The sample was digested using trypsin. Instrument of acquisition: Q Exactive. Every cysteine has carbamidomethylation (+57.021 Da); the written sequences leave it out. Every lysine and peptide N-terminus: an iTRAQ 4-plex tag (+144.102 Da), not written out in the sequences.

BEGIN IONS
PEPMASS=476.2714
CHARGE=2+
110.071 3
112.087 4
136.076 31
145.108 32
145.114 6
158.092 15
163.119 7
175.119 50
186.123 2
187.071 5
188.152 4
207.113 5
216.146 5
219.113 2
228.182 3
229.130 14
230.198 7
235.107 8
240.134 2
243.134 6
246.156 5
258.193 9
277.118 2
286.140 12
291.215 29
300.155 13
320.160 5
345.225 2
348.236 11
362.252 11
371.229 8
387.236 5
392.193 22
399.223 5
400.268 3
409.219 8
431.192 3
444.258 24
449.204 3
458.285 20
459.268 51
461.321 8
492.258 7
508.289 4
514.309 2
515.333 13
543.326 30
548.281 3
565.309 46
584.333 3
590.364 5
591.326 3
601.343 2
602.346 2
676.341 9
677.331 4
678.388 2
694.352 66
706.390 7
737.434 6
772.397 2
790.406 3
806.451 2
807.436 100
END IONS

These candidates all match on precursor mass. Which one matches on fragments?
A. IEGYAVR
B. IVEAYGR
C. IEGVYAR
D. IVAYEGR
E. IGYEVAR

Answer: C
Matched b and y ions by option: 8 for A, 3 for B, 11 for C, 3 for D and 6 for E.

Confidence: confident
Fragment annotation:
112.087 → immonium R-NH3
136.076 → immonium Y
145.108 → tag ion
158.092 → y1-NH3
175.119 → y1
187.071 → int. EG
207.113 → int. YA-CO
229.130 → y2-NH3
230.198 → a1
235.107 → int. YA
246.156 → y2
258.193 → b1
286.140 → int. EGV
320.160 → int. GVY
387.236 → b2
392.193 → y3-NH3
409.219 → y3
444.258 → b3
449.204 → int. EGVY
508.289 → y4
515.333 → a4
543.326 → b4
548.281 → y5-NH3
565.309 → y5
676.341 → y6-H2O
677.331 → y6-NH3
694.352 → y6
706.390 → b5